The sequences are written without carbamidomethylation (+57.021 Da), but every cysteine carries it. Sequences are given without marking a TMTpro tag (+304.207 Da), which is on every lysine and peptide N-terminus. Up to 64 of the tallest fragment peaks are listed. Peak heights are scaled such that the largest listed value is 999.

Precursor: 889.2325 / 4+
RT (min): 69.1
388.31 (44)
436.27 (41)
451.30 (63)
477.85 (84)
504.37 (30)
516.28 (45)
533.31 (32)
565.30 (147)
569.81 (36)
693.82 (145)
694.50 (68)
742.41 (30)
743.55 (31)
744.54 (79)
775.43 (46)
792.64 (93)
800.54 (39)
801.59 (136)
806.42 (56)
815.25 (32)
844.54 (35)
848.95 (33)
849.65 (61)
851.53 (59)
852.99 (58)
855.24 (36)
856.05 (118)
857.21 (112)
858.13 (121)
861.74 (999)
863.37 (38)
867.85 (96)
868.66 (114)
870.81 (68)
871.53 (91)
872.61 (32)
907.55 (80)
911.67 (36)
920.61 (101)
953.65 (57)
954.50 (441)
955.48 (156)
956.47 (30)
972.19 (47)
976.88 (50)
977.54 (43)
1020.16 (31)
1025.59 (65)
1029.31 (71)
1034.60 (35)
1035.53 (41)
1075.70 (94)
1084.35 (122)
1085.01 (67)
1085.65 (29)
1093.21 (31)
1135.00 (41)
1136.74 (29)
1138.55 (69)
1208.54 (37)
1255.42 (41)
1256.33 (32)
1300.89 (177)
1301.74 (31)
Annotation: 451.30 [y1] | 477.85 [y5²⁺] | 533.31 [b2] | 693.82 [y6²⁺] | 742.41 [y3] | 801.59 [y8²⁺] | 858.13 [y9²⁺] | 861.74 [b13-H2O²⁺] | 920.61 [b14²⁺] | 954.50 [y5] | 955.48 [y5 isotope] | 972.19 [y11²⁺] | 1075.70 [b17-H2O²⁺] | 1084.35 [y13-H2O²⁺ or b17²⁺] | 1093.21 [y13²⁺] | 1136.74 [y14²⁺] | 1138.55 [b7] | 1300.89 [b18²⁺]
Proposed sequence: VEPMTYLGSSQNEVLNTKPDYQK [near certain]
Explained intensity: 53%; Bond coverage: 11 of 22; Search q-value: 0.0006; Neutral mass: 3552.901 Da; Order not fixed by the main ion series: V1-E2, P3-L7, G8-S9, Q11-N12, E13-V14, N16-T17, P19-D20, Y21-Q22

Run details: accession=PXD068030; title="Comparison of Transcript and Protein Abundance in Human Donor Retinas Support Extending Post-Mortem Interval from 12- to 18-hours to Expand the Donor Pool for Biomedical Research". The sample was prepared from Homo sapiens. Experimental condition: material: retina (macular punch inferior to fovea); mixed in multiplex: post-mortem interval 12 h and 18 h, 7 donors; fraction: high pH fraction 31% acetonitrile. The digestion used trypsin. MS2 spectra: CID, acquired on Orbitrap Eclipse. Low-resolution MS/MS; allow 0.5 m/z on fragment masses.